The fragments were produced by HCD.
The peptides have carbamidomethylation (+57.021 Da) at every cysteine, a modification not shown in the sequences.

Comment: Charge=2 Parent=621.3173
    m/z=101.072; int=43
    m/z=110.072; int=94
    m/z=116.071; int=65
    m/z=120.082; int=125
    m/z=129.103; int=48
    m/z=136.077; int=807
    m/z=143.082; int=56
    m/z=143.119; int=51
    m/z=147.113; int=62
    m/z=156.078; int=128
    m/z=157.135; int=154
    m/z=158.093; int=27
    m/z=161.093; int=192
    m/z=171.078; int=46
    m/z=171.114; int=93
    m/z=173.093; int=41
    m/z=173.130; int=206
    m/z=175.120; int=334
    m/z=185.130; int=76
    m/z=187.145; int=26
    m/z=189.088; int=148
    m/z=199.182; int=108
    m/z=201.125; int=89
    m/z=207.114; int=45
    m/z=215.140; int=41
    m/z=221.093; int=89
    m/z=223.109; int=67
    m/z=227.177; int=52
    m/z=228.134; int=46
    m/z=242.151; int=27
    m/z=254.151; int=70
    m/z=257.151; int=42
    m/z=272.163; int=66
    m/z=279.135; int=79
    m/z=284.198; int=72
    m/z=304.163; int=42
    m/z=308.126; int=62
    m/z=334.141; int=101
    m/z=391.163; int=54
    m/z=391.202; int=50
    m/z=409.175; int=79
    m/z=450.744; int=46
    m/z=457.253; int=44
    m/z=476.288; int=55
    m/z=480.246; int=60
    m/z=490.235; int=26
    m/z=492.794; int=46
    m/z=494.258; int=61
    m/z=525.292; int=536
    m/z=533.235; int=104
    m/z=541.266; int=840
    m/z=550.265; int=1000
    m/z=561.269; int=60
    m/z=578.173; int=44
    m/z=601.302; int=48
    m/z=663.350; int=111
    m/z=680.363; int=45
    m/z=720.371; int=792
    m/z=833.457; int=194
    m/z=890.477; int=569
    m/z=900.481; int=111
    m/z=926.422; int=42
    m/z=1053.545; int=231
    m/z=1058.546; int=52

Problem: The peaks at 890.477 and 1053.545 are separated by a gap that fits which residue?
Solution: The step is 163.068; tyrosine (Y) has residue mass 163.063 and matches it.

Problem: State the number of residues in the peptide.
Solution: 11 residues.

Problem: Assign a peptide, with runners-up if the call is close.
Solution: TSYGLGIPYDR
Probability correct: 0.99
Could also be: none close

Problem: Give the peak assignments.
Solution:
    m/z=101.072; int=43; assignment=unassigned
    m/z=110.072; int=94; assignment=unassigned
    m/z=116.071; int=65; assignment=unassigned
    m/z=120.082; int=125; assignment=unassigned
    m/z=129.103; int=48; assignment=unassigned
    m/z=136.077; int=807; assignment=imm(Y)
    m/z=143.082; int=56; assignment=unassigned
    m/z=143.119; int=51; assignment=int GL-CO
    m/z=147.113; int=62; assignment=unassigned
    m/z=156.078; int=128; assignment=unassigned
    m/z=157.135; int=154; assignment=unassigned
    m/z=158.093; int=27; assignment=y1-NH3
    m/z=161.093; int=192; assignment=a2
    m/z=171.078; int=46; assignment=b2-H2O
    m/z=171.114; int=93; assignment=int GL
    m/z=173.093; int=41; assignment=unassigned
    m/z=173.130; int=206; assignment=unassigned
    m/z=175.120; int=334; assignment=y1
    m/z=185.130; int=76; assignment=unassigned
    m/z=187.145; int=26; assignment=unassigned
    m/z=189.088; int=148; assignment=b2
    m/z=199.182; int=108; assignment=unassigned
    m/z=201.125; int=89; assignment=unassigned
    m/z=207.114; int=45; assignment=unassigned
    m/z=215.140; int=41; assignment=unassigned
    m/z=221.093; int=89; assignment=int YG
    m/z=223.109; int=67; assignment=unassigned
    m/z=227.177; int=52; assignment=unassigned
    m/z=228.134; int=46; assignment=int GLG
    m/z=242.151; int=27; assignment=unassigned
    m/z=254.151; int=70; assignment=unassigned
    m/z=257.151; int=42; assignment=unassigned
    m/z=272.163; int=66; assignment=unassigned
    m/z=279.135; int=79; assignment=unassigned
    m/z=284.198; int=72; assignment=int LGI
    m/z=304.163; int=42; assignment=unassigned
    m/z=308.126; int=62; assignment=int SYG
    m/z=334.141; int=101; assignment=b3-H2O
    m/z=391.163; int=54; assignment=b4-H2O
    m/z=391.202; int=50; assignment=int YGLG
    m/z=409.175; int=79; assignment=b4
    m/z=450.744; int=46; assignment=unassigned
    m/z=457.253; int=44; assignment=unassigned
    m/z=476.288; int=55; assignment=unassigned
    m/z=480.246; int=60; assignment=unassigned
    m/z=490.235; int=26; assignment=unassigned
    m/z=492.794; int=46; assignment=unassigned
    m/z=494.258; int=61; assignment=unassigned
    m/z=525.292; int=536; assignment=unassigned
    m/z=533.235; int=104; assignment=y4-NH3
    m/z=541.266; int=840; assignment=unassigned
    m/z=550.265; int=1000; assignment=y4
    m/z=561.269; int=60; assignment=b6-H2O
    m/z=578.173; int=44; assignment=unassigned
    m/z=601.302; int=48; assignment=unassigned
    m/z=663.350; int=111; assignment=y5
    m/z=680.363; int=45; assignment=unassigned
    m/z=720.371; int=792; assignment=y6
    m/z=833.457; int=194; assignment=y7
    m/z=890.477; int=569; assignment=y8
    m/z=900.481; int=111; assignment=unassigned
    m/z=926.422; int=42; assignment=unassigned
    m/z=1053.545; int=231; assignment=y9
    m/z=1058.546; int=52; assignment=unassigned

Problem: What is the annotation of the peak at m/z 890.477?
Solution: That's y8 at m/z 890.477, in other words the last 8 residues (GLGIPYDR), charge 1+.

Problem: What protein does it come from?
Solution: Matrix metalloproteinase-15 (MMP15, P51511), residues 455 to 465.

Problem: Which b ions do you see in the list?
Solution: b2 and b4.

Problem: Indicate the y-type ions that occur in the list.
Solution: y1, y4, y5, y6, y7, y8 and y9.